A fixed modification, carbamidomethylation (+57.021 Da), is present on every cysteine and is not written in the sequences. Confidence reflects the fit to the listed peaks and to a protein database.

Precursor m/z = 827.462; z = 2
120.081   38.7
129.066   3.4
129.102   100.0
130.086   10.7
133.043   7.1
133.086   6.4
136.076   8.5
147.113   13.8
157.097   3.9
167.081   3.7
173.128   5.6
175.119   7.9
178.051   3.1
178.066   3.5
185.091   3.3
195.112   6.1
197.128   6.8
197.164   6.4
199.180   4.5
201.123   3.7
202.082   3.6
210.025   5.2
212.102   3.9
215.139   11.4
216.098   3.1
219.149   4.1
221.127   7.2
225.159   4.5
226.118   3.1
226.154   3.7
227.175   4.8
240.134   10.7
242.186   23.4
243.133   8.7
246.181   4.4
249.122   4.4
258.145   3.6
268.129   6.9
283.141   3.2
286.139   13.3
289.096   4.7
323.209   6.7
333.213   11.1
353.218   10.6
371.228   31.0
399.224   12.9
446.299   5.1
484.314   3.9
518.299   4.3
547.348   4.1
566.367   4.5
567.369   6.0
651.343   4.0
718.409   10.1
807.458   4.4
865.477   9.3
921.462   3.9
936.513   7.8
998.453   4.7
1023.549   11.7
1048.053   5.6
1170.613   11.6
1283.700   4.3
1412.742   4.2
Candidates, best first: {"LKEIFSAFGNTLSVK": "very strong, 99%"}
Calculated mass: 1652.9138 Da; Share of listed intensity explained: 57%; Order not shown by the fragments: L1-K2, G9-N10
Annotated peaks: 120.081 Imm-F, 129.102 y1-H2O, 130.086 y1-NH3, 147.113 y1, 225.159 b2-NH3, 242.186 b2, 246.181 y2, 333.213 y3, 353.218 b3-H2O, 371.228 b3, 446.299 y4, 484.314 b4, 518.299 internal KEIF, 547.348 y5, 718.409 b6, 865.477 y8, 936.513 b8, 1023.549 y10, 1170.613 y11, 1283.700 y12, 1412.742 y13

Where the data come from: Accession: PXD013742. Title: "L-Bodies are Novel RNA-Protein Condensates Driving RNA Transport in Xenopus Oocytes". Organism of origin: Xenopus laevis. Conditions of this sample: material: oocyte lysate, cross-linked, size-exclusion void-volume fractions; time: stage II oocyte. The peptides result from digestion with trypsin. The instrument in this experiment was Q Exactive.